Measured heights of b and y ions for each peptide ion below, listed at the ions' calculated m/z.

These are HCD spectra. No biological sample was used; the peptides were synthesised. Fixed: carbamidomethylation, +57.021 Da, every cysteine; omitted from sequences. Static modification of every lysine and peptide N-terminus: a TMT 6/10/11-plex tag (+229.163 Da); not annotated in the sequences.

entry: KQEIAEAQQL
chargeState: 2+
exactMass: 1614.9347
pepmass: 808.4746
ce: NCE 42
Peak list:
132.102[10%] [y1]
260.160[5%] [y2]
514.829[71%] [b5++]
579.350[100%] [b6++]
587.428[21%] [b1]
614.869[30%] [b7++]
678.898[11%] [b8++]
715.487[11%] [b2]
844.529[32%] [b3]
957.613[14%] [b4]
1028.651[13%] [b5]
1157.693[17%] [b6]
1228.730[6%] [b7]
1356.789[1%] [b8]
END

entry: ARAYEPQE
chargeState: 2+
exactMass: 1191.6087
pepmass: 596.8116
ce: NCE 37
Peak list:
148.060[8%] [y1]
276.119[11%] [y2]
301.207[4%] [b1]
346.208[12%] [b4++]
373.172[62%] [y3]
410.729[100%] [b5++]
457.308[4%] [b2]
459.256[51%] [b6++]
523.285[71%] [b7++]
528.346[4%] [b3]
691.409[11%] [b4]
820.451[47%] [b5]
1045.563[4%] [b7]
END

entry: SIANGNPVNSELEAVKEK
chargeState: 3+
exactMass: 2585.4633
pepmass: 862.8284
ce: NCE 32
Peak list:
317.202[19%] [b1]
376.276[33%] [y1]
430.286[29%] [b2]
431.792[10%] [y3++]
481.326[14%] [y4++]
501.323[24%] [b3]
505.318[19%] [y2]
516.845[38%] [y5++]
581.366[14%] [y6++]
615.366[19%] [b4]
637.908[24%] [y7++]
672.388[19%] [b5]
702.429[5%] [y8++]
745.945[10%] [y9++]
786.431[100%] [b6]
802.967[19%] [y10++]
901.027[52%] [y12++]
961.645[19%] [y4]
982.552[14%] [b8]
986.559[10%] [y14++]
1032.682[14%] [y5]
1041.583[14%] [b16++]
1079.099[14%] [y16++]
1096.595[5%] [b9]
1106.105[10%] [b17++]
1135.641[5%] [y17++]
1161.724[14%] [y6]
1274.808[10%] [y7]
1312.669[5%] [b11]
1604.926[5%] [y10]
END

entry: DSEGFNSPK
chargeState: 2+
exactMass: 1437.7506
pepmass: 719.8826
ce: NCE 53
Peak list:
345.197[100%] [b1]
376.276[38%] [y1]
432.229[37%] [b2]
473.328[49%] [y2]
560.361[6%] [y3]
561.272[42%] [b3]
618.293[47%] [b4]
674.403[2%] [y4]
765.362[14%] [b5]
879.405[11%] [b6]
END

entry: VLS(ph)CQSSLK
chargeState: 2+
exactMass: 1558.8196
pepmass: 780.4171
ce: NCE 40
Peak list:
329.239[100%] [b1]
376.276[90%] [y1]
442.323[38%] [b2]
489.360[25%] [y2]
576.392[27%] [y3]
663.424[30%] [y4]
791.482[8%] [y5]
951.513[15%] [y6]
END

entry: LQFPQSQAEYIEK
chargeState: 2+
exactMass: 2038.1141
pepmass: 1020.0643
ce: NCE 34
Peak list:
343.254[48%] [b1]
376.276[45%] [y1]
471.313[100%] [b2]
505.318[32%] [y2]
618.381[97%] [b3]
781.466[23%] [y4]
784.912[3%] [y11++]
843.493[10%] [b5]
910.508[13%] [y5]
930.525[6%] [b6]
981.545[16%] [y6]
1058.583[10%] [b7]
1109.604[6%] [y7]
1129.620[6%] [b8]
1196.636[13%] [y8]
1258.663[13%] [b9]
1324.695[3%] [y9]
1421.747[55%] [y10]
1534.810[3%] [b11]
1568.816[10%] [y11]
1663.853[3%] [b12]
1696.874[3%] [y12]
END

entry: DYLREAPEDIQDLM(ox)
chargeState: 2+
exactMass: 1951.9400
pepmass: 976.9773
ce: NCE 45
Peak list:
166.053[85%] [y1]
279.137[15%] [y2]
345.197[96%] [b1]
508.260[57%] [b2]
537.793[6%] [b7++]
602.314[19%] [b8++]
621.345[34%] [b3]
659.827[100%] [b9++]
716.370[5%] [b10++]
777.446[7%] [b4]
780.399[5%] [b11++]
837.912[10%] [b12++]
906.488[5%] [b5]
977.525[3%] [b6]
1203.621[4%] [b8]
1318.648[20%] [b9]
1445.694[1%] [y12]
END

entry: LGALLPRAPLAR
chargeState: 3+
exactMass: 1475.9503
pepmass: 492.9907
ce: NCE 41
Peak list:
175.119[67%] [y1]
228.650[3%] [y4++]
246.156[5%] [y2]
342.219[2%] [y6++]
343.254[10%] [b1]
359.240[3%] [y3]
390.746[10%] [y7++]
400.276[19%] [b2]
447.288[4%] [y8++]
456.293[25%] [y4]
471.313[100%] [b3]
475.821[21%] [b7++]
503.830[2%] [y9++]
511.340[15%] [b8++]
527.330[28%] [y5]
539.348[2%] [y10++]
559.866[5%] [b9++]
567.859[18%] [y11++]
584.397[83%] [b4]
616.408[15%] [b10++]
651.927[9%] [b11++]
697.481[26%] [b5]
780.484[6%] [y7]
1118.725[12%] [b9]
END

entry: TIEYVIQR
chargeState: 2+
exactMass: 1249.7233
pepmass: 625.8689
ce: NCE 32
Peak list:
175.119[69%] [y1]
303.178[5%] [y2]
331.218[28%] [b1]
416.262[5%] [y3]
444.302[13%] [b2]
515.330[6%] [y4]
573.345[46%] [b3]
678.393[30%] [y5]
736.408[77%] [b4]
807.436[24%] [y6]
835.476[100%] [b5]
920.520[39%] [y7]
948.560[42%] [b6]
1076.619[26%] [b7]
END